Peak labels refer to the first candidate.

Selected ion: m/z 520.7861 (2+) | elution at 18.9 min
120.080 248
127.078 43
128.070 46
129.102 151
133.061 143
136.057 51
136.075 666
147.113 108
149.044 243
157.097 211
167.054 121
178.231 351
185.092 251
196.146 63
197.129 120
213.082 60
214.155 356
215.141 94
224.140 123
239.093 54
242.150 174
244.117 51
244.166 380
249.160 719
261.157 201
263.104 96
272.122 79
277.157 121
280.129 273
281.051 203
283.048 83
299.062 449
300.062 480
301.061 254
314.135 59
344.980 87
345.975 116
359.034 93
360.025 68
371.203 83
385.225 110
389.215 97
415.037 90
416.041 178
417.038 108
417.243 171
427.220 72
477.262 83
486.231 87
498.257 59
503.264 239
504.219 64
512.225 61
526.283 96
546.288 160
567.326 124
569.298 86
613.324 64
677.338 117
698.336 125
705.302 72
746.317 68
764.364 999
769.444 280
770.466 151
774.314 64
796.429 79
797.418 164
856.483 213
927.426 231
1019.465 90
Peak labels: y1 147.113 | y2 244.166 | y7 769.444 | y7^2+ 385.225 | y8 856.483 | y9^2+ 477.262 | b2 185.092 | b3 272.122 | b7 698.336 | y1-H2O 129.102 | a2 157.097
Peptide: SPSPDTIVPK
Estimated probability: 98%
Chemical formula: C46H77N11O16
Monoisotopic mass: 1039.5550 Da
Matched intensity: 16%
Protein: Uncharacterized protein (I4F81_010684, A0ACC3CDZ8)
Precursor neutral mass: 1039.558 Da
Residues whose order the peaks leave open: P4-I7

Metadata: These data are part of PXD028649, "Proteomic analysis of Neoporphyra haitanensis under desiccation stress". Species: Pyropia haitanensis. Sample conditions: material: thalli; treatment: hydrated (control). The peptides result from digestion with trypsin. Instrument used: Orbitrap Fusion Lumos. Fragmentation used: HCD.